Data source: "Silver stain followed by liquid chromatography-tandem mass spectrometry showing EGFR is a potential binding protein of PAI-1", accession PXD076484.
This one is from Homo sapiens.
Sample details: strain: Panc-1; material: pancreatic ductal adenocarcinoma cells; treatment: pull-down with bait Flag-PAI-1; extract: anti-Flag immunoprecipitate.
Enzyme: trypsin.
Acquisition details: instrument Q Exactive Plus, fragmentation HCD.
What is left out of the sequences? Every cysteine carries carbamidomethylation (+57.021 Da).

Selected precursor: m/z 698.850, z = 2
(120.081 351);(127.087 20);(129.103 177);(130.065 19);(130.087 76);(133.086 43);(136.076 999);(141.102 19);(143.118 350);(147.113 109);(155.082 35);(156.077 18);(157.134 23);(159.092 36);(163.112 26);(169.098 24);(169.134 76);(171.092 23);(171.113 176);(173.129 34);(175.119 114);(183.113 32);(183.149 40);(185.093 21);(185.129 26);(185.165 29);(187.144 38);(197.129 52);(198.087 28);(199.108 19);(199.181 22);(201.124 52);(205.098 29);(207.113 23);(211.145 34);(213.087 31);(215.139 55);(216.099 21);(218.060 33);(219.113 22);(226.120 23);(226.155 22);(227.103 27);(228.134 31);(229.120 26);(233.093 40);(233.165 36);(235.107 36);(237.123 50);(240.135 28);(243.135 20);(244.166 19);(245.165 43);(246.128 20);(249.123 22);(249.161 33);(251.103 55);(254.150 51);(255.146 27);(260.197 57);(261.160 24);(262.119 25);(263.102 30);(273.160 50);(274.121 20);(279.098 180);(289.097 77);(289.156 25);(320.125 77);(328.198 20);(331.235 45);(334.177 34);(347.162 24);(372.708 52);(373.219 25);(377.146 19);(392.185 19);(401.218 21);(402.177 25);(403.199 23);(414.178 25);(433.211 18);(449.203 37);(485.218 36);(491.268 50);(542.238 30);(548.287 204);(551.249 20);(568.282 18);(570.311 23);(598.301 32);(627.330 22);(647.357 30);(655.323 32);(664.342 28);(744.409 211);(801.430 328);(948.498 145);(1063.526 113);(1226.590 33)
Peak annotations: Imm-Y at 136.08; Imm-F at 120.08; a2 at 143.12; y8 at 801.43; y7 at 744.41; y5 at 548.29; internal YD at 279.10; y1-18 at 129.10; b2 at 171.11; y9 at 948.50; y10 at 1063.53; y1 at 147.11; internal DFG at 320.13; internal GCA at 289.10; internal PV-28 at 169.13; y1-17 at 130.09; y2 at 260.20; internal YD-28 at 251.10; internal PV at 197.13; y7^2 at 372.71; internal GPV at 254.15; y4 at 491.27; y3 at 331.24; b4 at 449.20; internal DF-28 at 235.11; internal PVGCA at 485.22; internal GP at 155.08; b3 at 334.18; internal GC at 218.06; y11 at 1226.59; internal PVGCAL at 598.30; internal DF at 263.10; y6 at 647.36; internal FG at 205.10; internal AL at 185.13; internal PVGC at 414.18; internal AL-28 at 157.13; y8^2 at 401.22; internal GP-28 at 127.09; internal LYD at 392.19
Peptide call: GLYDFGPVGCALK
Estimated probability: 99%
Mods: only the fixed ones; Elemental formula: C64H97N15O18S; Calculated monoisotopic mass: 1395.6857 Da; Matched intensity: 72%; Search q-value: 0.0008; Protein: Glycine--tRNA ligase (GARS1, P41250); Residues whose order the peaks leave open: G1-L2